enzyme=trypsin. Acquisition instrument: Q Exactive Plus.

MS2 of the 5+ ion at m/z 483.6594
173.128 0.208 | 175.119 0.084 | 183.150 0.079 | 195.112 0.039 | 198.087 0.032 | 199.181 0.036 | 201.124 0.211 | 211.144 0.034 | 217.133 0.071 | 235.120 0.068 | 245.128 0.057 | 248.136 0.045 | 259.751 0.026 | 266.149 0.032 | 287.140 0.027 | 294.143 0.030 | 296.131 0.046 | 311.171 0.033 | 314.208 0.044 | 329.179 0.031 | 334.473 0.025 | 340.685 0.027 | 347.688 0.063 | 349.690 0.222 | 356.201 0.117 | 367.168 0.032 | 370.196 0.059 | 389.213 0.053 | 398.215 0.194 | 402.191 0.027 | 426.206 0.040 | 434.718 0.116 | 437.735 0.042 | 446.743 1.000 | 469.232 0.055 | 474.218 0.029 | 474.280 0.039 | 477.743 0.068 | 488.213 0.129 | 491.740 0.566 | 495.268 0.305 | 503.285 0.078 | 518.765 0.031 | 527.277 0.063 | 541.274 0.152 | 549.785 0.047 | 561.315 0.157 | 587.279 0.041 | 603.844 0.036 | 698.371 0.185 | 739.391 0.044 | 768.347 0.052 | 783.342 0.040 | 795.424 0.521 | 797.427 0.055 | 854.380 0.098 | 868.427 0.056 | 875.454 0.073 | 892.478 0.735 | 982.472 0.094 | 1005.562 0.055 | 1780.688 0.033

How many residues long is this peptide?
21 residues long.

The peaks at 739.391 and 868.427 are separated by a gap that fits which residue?
A difference of 129.036 is observed; it matches glutamate (E), residue mass 129.043.

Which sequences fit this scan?
KASAHPFENVQSLLPPHSWLR 99%

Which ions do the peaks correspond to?
y1 (175.12), y3 (474.28), y4 (561.32), y5 (698.37), y5++ (349.69), y6 (795.42), y6++ (398.22), y7 (892.48), y7++ (446.74), y8 (1005.56), y8++ (503.29), b5 (495.27), b5++ (248.14), b7 (739.39), b7++ (370.20), b8 (868.43), b8++ (434.72), b9 (982.47), b9++ (491.74), b10++ (541.27), y5-H2O++ (340.69), y6-H2O++ (389.21), y7-NH3 (875.45), y7-H2O++ (437.74), b8-NH3++ (426.21), internal SL-CO (173.13), internal LP-CO (183.15), internal PP (195.11), internal SL (201.12), internal LP (211.14), internal PF-CO (217.13), internal HP (235.12), internal PF (245.13), internal QSL-H2O (311.17), internal SLL (314.21), internal QSL (329.18), internal PFEN (488.21), internal PFENV (587.28)

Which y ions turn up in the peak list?
y1, y3, y4, y5, y6, y7 and y8.

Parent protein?
Clustered mitochondria protein (FMT, F4J5S1), residues 359 to 379 (shared; other genes: 5).

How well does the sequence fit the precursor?
Since the calculated m/z is 483.6604, the error works out to -2.0 ppm.

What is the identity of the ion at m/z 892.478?
Assignment for m/z 892.478: y7, i.e. the last 7 residues (PPHSWLR), charge 1+.